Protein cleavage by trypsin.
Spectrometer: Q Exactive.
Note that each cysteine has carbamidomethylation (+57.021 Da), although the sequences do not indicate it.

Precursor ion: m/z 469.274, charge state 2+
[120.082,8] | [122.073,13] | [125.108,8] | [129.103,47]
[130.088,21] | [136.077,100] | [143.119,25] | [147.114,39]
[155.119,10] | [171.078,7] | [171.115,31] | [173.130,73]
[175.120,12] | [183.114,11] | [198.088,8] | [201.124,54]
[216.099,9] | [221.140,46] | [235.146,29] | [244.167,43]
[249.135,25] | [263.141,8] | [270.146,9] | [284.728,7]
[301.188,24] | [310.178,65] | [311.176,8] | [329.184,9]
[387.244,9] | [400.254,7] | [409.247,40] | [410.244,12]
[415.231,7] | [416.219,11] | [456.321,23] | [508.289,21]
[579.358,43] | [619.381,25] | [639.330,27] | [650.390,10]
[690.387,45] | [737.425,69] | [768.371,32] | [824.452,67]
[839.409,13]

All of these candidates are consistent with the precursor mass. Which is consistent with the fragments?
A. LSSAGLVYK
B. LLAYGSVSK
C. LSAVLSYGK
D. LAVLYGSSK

Answer: A, LSSAGLVYK.

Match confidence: 0.99
Interpreted peaks:
m/z 129.103: y1-H2O
m/z 130.088: y1-NH3
m/z 136.077: imm Y
m/z 143.119: int GL-CO
m/z 147.114: y1
m/z 171.115: int GL
m/z 173.130: a2
m/z 183.114: b2-H2O
m/z 198.088: int SAG-H2O
m/z 201.124: b2
m/z 216.099: int SAG
m/z 235.146: int VY-CO
m/z 263.141: int VY
m/z 270.146: b3-H2O
m/z 310.178: y2
m/z 329.184: int SAGL
m/z 409.247: y3
m/z 416.219: b5
m/z 579.358: y5
m/z 650.390: y6
m/z 737.425: y7
m/z 824.452: y8